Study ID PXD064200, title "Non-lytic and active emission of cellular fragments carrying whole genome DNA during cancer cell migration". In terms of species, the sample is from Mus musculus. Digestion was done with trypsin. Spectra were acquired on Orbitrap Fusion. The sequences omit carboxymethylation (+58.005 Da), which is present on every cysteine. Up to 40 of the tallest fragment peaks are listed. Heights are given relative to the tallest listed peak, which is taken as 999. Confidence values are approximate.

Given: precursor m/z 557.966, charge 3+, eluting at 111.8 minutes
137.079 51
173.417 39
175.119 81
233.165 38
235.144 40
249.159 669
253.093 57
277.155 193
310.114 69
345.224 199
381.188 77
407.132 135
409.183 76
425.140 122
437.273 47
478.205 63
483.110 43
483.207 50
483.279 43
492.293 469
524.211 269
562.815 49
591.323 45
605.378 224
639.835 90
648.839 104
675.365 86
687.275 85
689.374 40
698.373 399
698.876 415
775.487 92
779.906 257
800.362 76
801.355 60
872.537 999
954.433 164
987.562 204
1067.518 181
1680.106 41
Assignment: LYVS(fo)GHDPGLIFGIR
Conf.: 90%
Backbone bonds with an ion: 13 of 14; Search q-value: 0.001; Residues the ladder does not order: G13-I14
Identified fragments:
175.119 y1
345.224 y3
492.293 y4
605.378 y5
775.487 y7
872.537 y8
987.562 y9
562.815 y10 2+
591.323 y11 2+
648.839 y12 2+
698.373 y13 2+
779.906 y14 2+
277.155 b2
800.362 b7
954.433 b9
1067.518 b10
639.835 y12-H2O 2+
689.374 y13-H2O 2+
249.159 a2
253.093 int HD
310.114 int S(fo)GH
409.183 int VS(fo)GH
425.140 int S(fo)GHD
698.876 y13 2+ isotope